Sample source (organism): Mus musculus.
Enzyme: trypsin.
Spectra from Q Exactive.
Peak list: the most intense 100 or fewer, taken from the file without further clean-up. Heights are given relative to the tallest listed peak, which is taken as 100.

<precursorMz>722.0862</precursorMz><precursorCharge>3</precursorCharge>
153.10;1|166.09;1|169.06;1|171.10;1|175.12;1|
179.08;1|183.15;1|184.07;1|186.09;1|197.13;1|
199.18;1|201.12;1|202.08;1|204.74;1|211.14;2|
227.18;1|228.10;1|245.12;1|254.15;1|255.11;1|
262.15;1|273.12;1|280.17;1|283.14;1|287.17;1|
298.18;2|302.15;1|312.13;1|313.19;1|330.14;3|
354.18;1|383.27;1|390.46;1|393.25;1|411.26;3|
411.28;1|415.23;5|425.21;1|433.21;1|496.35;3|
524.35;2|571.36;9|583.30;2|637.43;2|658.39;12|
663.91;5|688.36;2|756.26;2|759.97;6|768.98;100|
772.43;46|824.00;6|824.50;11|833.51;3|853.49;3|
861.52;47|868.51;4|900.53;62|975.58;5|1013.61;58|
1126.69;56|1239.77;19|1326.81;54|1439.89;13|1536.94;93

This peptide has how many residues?
Number of residues: 22.

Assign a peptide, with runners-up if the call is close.
GASGGIGQPLSLLLKNSPLVSR
Posterior probability: 0.99

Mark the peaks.
175.12,y1
183.15,internal PL-CO
184.07,internal NS-H2O
186.09,internal GQ
199.18,internal LL-CO
201.12,internal LS
202.08,internal NS
211.14,internal PL
227.18,internal LL
245.12,y2-NH3
255.11,b4-H2O
262.15,y2
273.12,b4
280.17,internal PLS-H2O
298.18,internal PLS
302.15,a5
312.13,b5-H2O
330.14,b5
411.26,internal PLSL
425.21,b6-H2O
524.35,internal PLSLL
571.36,y5
658.39,y6
663.91,y12++
759.97,y14-H2O++
768.98,y14++
772.43,y7
824.00,y15-H2O++
824.50,y15-NH3++
861.52,y16++
900.53,y8
1013.61,y9
1126.69,y10
1239.77,y11
1326.81,y12
1439.89,y13
1536.94,y14

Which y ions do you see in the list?
y1, y2, y5, y6, y7, y8, y9, y10, y11, y12, y13, y14 and y16.

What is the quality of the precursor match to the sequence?
By calculation the m/z is 722.0865, which means an error of -0.4 ppm.

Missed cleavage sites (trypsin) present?
1, C-terminal to K15.

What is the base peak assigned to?
m/z 768.98 corresponds to y14++, i.e. the last 14 residues (PLSLLLKNSPLVSR), charge 2+.